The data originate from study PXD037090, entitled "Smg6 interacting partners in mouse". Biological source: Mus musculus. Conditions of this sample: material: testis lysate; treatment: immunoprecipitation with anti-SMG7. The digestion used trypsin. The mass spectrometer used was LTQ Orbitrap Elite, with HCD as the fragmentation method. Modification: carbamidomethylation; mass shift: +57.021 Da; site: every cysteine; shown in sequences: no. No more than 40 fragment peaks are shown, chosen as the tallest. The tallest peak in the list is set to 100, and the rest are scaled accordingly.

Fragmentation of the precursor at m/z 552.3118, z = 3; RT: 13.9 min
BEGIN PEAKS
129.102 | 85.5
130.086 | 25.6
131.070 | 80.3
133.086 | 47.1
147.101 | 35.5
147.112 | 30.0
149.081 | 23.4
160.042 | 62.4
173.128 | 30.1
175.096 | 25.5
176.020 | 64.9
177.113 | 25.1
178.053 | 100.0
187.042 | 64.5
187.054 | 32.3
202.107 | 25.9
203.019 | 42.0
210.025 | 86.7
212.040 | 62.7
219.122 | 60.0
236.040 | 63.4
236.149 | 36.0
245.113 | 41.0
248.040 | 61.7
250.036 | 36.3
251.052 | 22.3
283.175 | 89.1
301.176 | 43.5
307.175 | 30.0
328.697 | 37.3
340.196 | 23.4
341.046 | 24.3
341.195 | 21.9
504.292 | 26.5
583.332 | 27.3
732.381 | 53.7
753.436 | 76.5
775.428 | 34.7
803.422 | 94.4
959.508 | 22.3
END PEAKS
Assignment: ALRYPMAVGLNKGHK, secure
Mods: none | Theoretical neutral mass: 1653.9137 Da | Mass error: -0.1 ppm | Bond coverage: 9 of 14 | Taxon: Mus musculus
Annotation:
y(1)-H2O	129.102
y(1)-NH3	130.086
y(1)	147.112
b(5)(2+)	301.176
y(6)-NH3(2+)	340.196
y(3)	341.195
b(4)	504.292
y(5)	583.332
b(6)	732.381
y(7)	753.436
a(7)	775.428
b(7)	803.422
b(9)	959.508